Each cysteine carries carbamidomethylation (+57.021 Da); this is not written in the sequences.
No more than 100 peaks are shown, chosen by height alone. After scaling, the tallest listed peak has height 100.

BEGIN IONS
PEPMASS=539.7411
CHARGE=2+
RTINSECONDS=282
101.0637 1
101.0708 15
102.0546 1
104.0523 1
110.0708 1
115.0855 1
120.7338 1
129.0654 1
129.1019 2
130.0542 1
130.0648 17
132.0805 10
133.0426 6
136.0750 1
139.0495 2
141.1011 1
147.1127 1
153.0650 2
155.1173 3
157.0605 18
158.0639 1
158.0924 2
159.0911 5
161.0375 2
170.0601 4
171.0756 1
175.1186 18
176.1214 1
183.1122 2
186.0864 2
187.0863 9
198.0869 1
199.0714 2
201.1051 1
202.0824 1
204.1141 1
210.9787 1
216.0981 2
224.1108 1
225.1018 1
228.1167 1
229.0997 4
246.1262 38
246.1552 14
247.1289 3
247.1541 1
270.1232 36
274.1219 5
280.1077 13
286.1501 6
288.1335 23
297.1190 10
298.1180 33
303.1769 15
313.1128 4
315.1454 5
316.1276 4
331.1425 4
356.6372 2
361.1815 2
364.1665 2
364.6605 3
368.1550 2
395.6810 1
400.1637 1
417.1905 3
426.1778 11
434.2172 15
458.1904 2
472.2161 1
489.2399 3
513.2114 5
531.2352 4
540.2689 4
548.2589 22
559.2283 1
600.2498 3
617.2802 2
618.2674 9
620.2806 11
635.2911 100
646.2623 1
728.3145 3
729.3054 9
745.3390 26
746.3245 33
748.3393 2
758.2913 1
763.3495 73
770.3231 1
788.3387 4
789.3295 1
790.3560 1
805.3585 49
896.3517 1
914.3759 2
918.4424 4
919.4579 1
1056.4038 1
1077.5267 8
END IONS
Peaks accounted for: y1 +R = 175.1186 | y2 +Q = 303.1769 | y3 +M = 434.2172 | y4 +N = 548.2589 | y5 +S = 635.2911 | y6 +Q = 763.3495 | b2 +EW = 316.1276 | y1-NH3 = 158.0924 | y2-NH3 = 286.1501 | y3-NH3 = 417.1905 | y5-H2O = 617.2802 | y5-NH3 = 618.2674 | y6-H2O = 745.3390 | y6-NH3 = 746.3245 | b2-H2O = 298.1180 | b3-H2O = 426.1778 | b4-H2O = 513.2114 | b6-H2O = 758.2913 | a1 = 102.0546 | a2 = 288.1335 | internal-QS-H2O = 198.0869 | internal-SN = 202.0824 | internal-QS = 216.0981 | internal-WQ = 315.1454 | Q immonium = 101.0708 | M immonium = 104.0523 | W immonium = 159.0911 | y1+i = 176.1214
Best hit: EWQSNMQR
Assignment confidence: 99%
PTMs: none; Chemical formula: C44H67N15O15S; Calculated monoisotopic mass: 1077.4662 Da; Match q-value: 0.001; Measured neutral mass: 1077.468 Da; Order not shown by the fragments: E1-W2

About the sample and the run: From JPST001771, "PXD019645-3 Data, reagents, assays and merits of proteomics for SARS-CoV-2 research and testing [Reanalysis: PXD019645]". Recorded for this sample: material: cells. Digestion protease: trypsin. MS instrument: Orbitrap Fusion Lumos.